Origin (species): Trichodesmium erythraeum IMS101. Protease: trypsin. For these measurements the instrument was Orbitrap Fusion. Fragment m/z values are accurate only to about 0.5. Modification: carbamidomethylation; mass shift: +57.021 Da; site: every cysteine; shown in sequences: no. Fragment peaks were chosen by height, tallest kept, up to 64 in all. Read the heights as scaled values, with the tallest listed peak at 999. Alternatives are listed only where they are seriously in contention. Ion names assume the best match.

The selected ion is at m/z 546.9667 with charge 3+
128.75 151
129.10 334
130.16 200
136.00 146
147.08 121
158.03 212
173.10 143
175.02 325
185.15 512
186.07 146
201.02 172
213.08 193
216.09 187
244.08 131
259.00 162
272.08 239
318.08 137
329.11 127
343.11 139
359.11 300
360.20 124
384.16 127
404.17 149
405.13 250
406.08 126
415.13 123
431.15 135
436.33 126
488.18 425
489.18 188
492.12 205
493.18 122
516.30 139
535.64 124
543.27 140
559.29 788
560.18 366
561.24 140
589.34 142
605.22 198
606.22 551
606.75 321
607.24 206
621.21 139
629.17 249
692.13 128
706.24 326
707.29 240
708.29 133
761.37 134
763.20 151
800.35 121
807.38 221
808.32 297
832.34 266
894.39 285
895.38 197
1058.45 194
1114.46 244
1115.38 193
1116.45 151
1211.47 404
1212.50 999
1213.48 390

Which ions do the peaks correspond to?
- 559.29: y5
- 606.22: y11^2
- 185.15: a2
- 488.18: y4
- 1211.47: y11
- 560.18: y5 isotope
- 706.24: y6
- 175.02: y1
- 359.11: y3
- 894.39: y8
- 832.34: b8
- 1114.46: y10
- 272.08: a3
- 807.38: y7
- 158.03: y1-NH3
- 895.38: y8 isotope
- 1115.38: y10 isotope
- 213.08: b2
- 489.18: y4 isotope
- 763.20: y14^2
- 404.17: y7^2
- 136.00: immonium Y

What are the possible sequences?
{"IVSKPGYSTFAEALR": "99%"}

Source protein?
Glycosyl transferase (Tery_4455, Q10WD2), residues 278 to 292.